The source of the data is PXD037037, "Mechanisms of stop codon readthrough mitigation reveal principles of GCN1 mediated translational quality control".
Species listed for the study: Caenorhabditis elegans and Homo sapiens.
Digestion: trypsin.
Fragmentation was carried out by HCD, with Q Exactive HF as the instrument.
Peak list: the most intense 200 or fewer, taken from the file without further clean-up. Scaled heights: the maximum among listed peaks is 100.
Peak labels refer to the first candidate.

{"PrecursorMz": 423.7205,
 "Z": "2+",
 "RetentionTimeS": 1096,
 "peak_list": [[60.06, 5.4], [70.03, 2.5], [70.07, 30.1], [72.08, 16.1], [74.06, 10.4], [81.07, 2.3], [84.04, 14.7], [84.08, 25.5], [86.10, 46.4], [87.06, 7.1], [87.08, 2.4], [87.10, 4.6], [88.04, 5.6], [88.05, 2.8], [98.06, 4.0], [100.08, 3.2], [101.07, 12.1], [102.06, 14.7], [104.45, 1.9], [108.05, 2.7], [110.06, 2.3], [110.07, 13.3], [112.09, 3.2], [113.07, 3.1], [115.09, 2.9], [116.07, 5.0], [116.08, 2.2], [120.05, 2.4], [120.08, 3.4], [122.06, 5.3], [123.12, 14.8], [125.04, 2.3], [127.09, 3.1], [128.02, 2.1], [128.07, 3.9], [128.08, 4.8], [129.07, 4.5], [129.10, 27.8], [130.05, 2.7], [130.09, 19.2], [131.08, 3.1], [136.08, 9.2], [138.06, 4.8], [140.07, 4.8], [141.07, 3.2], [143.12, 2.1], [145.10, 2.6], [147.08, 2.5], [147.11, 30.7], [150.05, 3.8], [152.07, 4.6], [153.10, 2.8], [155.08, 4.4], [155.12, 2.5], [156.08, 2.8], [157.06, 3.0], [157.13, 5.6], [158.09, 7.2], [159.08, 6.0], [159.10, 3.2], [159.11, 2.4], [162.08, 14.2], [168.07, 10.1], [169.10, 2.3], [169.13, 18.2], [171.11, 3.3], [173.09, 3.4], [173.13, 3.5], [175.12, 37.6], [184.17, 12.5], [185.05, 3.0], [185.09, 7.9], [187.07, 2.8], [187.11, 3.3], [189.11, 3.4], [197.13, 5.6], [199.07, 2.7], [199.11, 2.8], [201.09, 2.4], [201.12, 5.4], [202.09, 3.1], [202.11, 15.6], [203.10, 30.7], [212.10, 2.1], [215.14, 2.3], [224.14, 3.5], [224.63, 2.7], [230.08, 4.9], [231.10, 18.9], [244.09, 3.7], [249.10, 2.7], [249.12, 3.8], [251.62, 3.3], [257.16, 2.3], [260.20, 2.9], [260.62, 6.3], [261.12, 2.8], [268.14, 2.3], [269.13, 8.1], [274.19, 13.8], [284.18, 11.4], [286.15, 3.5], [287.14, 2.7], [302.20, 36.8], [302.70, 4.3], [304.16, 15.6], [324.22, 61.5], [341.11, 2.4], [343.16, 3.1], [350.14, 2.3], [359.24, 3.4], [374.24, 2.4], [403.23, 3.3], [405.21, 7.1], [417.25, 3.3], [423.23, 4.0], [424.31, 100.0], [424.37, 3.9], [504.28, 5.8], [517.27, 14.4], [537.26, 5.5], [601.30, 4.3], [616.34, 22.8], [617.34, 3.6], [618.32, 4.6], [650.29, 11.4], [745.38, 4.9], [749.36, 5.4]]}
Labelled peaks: y1 +R = 175.12 | y2 +V = 274.19 | y3 +E = 403.23 | y4 +N = 517.27 | y5 +V = 616.34 | y6 +E = 745.38 | b2 +TE = 231.10 | y1-NH3 = 158.09 | y2-NH3 = 257.16 | a1 = 74.06 | a2 = 203.10 | immonium V = 72.08 | immonium E-H2O = 84.04 | immonium N = 87.06 | immonium E = 102.06 | immonium R-NH3 = 112.09 | y5 13C = 617.34
Proposed sequence: TEVNEVR (0.98)
Modifications: none
Precursor mass error: +2.5 ppm
Matched intensity: 21%
Backbone bonds with an ion: 6 of 6
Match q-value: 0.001
Protein match: Probable U6 snRNA-associated Sm-like protein LSm4 (lsm-4, Q19952)
Protein positions: 82-88
Species: Caenorhabditis elegans
Order not shown by the fragments: none